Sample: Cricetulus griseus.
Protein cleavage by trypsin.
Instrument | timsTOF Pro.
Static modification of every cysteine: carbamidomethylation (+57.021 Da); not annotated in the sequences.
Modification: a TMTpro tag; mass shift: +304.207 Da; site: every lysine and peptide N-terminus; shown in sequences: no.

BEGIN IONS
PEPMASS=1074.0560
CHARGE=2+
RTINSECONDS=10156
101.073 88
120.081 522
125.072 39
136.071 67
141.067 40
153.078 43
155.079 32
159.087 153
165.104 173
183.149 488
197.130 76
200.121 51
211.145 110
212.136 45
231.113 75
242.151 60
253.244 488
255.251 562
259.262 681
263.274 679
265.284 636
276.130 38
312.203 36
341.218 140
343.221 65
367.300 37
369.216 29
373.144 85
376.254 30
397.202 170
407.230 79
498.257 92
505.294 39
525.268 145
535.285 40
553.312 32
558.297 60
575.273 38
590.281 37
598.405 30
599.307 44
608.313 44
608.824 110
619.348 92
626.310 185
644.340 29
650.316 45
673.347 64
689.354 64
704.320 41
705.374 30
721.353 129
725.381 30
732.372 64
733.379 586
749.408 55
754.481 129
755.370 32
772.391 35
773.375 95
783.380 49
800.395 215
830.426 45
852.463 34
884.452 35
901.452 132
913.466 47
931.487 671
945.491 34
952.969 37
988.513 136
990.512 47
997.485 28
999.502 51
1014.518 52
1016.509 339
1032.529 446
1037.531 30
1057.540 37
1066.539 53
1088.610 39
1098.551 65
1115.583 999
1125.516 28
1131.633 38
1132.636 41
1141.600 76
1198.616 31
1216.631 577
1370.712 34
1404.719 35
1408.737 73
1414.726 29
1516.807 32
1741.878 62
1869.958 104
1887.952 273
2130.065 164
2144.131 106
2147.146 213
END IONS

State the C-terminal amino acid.
L/I = leucine or isoleucine.

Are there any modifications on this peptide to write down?
No.

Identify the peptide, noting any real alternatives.
AENNPWVTPIADQFQL (confident, 99%)

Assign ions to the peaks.
1115.583 b7, 931.487 y8, 733.379 b4, 1216.631 b8, 120.081 immonium F, 1032.529 y9, 1016.509 b6, 1887.952 b14, 525.268 int(PIADQ), 988.513 a6, 721.353 y6, 1869.958 b14-H2O, 619.348 b3, 407.230 y3, 1408.737 b10-H2O, 1098.551 b7-NH3, 242.151 y2-H2O, 1014.518 y9-H2O, 999.502 b6-NH3, 913.466 y8-H2O, 830.426 b5, 650.316 y5, 704.320 y6-NH3, 535.285 y4, 505.294 b2, 1198.616 b8-H2O, 376.254 b1, 1414.726 y12

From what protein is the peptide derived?
Ras suppressor protein 1 (Rsu1, G3HN65), residues 213 to 228.

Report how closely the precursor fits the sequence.
Compared with the calculated m/z (1074.0583), the error amounts to -2.1 ppm.